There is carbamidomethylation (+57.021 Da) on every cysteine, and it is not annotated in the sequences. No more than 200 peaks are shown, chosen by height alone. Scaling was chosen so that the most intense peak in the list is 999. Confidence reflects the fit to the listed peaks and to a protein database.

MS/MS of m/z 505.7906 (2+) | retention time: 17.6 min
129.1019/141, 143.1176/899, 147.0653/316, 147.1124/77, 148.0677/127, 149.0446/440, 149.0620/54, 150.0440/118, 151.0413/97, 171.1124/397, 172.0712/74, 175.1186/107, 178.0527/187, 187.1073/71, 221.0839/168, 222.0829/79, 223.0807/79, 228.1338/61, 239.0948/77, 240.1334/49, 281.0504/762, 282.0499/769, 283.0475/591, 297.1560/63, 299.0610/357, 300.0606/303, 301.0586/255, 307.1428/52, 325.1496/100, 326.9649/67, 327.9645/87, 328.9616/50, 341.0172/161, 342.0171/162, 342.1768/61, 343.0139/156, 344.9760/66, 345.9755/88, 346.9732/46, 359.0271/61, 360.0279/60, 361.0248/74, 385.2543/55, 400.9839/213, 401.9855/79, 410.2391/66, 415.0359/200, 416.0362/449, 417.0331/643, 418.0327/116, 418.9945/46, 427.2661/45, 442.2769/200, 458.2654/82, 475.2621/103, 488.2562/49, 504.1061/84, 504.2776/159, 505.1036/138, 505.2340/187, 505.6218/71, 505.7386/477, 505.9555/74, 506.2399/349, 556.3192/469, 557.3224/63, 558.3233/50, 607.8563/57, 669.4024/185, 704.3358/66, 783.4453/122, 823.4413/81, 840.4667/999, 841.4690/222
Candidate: AVGNINGPIR (almost certain)
PTMs: none | Molecular formula: C43H75N15O13 | Precursor error: -0.2 ppm | Bonds covered: 7 of 9 | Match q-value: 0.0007 | Neutral mass: 1009.567 Da | Residues whose order the peaks leave open: A1-V2, P8-I9
Peak identities:
ion	m/z
a2	143.1176
b2	171.1124
y1	175.1186
b3	228.1338
b4-NH3	325.1496
b4	342.1768
y3	385.2543
y4	442.2769
y5	556.3192
y5 13C	557.3224
y6	669.4024
y7	783.4453
y8-NH3	823.4413
y8	840.4667
y8 13C	841.4690

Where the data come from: Sample conditions: material: biological traces on historical clothing; extract: SDS-PAGE single band, trypsin digest. Digest: trypsin. Data acquired on Orbitrap Astral.